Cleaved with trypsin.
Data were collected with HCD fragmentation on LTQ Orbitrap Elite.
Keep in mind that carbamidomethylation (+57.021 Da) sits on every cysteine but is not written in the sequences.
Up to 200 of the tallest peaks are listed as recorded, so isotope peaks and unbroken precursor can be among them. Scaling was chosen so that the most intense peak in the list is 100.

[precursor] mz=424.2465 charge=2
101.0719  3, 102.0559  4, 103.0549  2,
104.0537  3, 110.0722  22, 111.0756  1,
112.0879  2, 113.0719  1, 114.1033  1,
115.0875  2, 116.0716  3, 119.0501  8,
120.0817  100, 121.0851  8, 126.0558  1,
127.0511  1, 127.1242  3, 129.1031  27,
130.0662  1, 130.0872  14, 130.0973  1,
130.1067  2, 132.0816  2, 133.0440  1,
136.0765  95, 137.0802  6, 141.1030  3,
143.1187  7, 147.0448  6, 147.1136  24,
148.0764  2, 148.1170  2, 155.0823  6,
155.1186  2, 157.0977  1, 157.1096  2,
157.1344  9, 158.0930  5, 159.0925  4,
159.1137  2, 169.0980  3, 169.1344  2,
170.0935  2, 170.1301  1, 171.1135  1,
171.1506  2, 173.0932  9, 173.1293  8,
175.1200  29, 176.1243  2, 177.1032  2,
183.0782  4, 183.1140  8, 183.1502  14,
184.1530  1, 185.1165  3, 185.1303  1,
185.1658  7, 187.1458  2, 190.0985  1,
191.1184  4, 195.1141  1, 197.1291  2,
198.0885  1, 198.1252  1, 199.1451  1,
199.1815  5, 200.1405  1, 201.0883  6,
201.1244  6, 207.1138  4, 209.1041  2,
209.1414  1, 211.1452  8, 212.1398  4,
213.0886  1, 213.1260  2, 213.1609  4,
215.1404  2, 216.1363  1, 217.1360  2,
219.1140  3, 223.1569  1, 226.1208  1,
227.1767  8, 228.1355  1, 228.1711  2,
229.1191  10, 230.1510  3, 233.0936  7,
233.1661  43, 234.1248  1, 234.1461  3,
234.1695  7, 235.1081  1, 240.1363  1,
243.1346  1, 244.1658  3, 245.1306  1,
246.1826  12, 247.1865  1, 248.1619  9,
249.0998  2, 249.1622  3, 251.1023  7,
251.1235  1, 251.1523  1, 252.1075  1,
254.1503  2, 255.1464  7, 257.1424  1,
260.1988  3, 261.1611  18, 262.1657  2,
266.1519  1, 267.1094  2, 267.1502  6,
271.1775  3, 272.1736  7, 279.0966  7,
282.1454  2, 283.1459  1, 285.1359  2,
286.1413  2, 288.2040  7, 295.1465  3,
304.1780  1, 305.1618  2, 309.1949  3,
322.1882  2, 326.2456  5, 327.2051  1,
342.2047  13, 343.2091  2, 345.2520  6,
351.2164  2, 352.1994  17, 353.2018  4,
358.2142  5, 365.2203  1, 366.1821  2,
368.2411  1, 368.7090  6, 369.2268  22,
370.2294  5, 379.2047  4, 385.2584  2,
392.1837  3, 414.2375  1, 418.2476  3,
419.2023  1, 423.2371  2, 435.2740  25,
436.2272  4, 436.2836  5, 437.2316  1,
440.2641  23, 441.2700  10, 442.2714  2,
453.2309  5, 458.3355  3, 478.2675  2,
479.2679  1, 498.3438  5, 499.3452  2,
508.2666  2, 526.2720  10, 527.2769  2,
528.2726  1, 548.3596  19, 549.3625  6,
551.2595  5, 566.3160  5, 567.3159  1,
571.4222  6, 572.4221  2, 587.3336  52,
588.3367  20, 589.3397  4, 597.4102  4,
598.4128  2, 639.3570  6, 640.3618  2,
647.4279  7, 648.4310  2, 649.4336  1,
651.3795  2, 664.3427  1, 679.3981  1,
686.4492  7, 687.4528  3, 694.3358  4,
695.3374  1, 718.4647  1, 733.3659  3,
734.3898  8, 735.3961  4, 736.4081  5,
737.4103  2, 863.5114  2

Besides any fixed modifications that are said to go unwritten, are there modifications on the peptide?
No, there is none to report.

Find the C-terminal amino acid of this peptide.
Arginine (R).

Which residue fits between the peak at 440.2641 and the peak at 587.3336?
The gap is 147.0695, which matches phenylalanine (F), residue mass 147.0684.

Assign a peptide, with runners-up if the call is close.
LFFAPPR [0.99]

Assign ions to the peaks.
120.0817 Imm-F, 587.3336 y5, 233.1661 a2, 175.1200 y1, 440.2641 y4, 369.2268 y3, 588.3367 y5 iso1, 261.1611 b2, 352.1994 y3-NH3, 441.2700 y4 iso1, 121.0851 Imm-F iso1, 272.1736 y2, 255.1464 y2-NH3, 234.1695 a2 iso1, 158.0930 y1-NH3, 370.2294 y3 iso1, 353.2018 y3-NH3 iso1, 589.3397 y5 iso2, 262.1657 b2 iso1, 112.0879 Imm-R-NH3, 176.1243 y1 iso1, 366.1821 internal FFA, 351.2164 y3-H2O, 442.2714 y4 iso2, 157.1096 y1-H2O, 266.1519 internal APP
Likely co-fragmented peptide: EAVIFLR/2 at m/z 424.26, with 201.0883 b2, 288.2040 y2, 435.2740 y3, 548.3596 y4, 647.4279 y5, 718.4647 y6